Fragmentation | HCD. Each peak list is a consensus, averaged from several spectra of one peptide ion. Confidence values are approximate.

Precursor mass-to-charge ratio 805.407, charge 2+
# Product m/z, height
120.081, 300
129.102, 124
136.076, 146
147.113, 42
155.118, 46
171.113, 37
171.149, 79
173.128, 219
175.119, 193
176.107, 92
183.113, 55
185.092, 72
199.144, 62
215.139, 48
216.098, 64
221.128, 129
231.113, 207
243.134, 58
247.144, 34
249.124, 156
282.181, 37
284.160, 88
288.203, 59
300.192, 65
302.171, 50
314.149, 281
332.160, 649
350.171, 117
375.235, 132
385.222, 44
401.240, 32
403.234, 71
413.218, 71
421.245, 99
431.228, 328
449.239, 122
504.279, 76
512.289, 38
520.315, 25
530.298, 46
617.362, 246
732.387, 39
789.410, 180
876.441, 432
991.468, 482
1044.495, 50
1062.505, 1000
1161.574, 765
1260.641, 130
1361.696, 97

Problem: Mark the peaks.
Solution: 175.12 (y1 +R), 288.20 (y2 +I), 375.24 (y3 +S), 504.28 (y4 +E), 617.36 (y5 +I), 732.39 (y6 +D), 789.41 (y7 +G), 876.44 (y8 +S), 991.47 (y9 +D), 1062.51 (y10 +A), 1161.57 (y11 +V), 1260.64 (y12 +V), 1361.70 (y13 +T), 249.12 (b2 +FT), 350.17 (b3 +T), 449.24 (b4 +V), 1044.50 (y10-H2O), 231.11 (b2-H2O), 332.16 (b3-H2O), 431.23 (b4-H2O), 530.30 (b5-H2O), 221.13 (a2), 421.25 (a4), 171.11 (VA internal), 171.15 (VV-CO internal), 199.14 (VV internal), 215.14 (IE-CO internal), 243.13 (IE internal), 282.18 (TVV-H2O internal), 284.16 (TTV-H2O internal), 300.19 (TVV internal), 302.17 (TTV internal), 401.24 (TTVV internal), 120.08 (immonium F)

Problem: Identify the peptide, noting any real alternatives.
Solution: FTTVVADSGDIESIR
Estimated confidence: 99%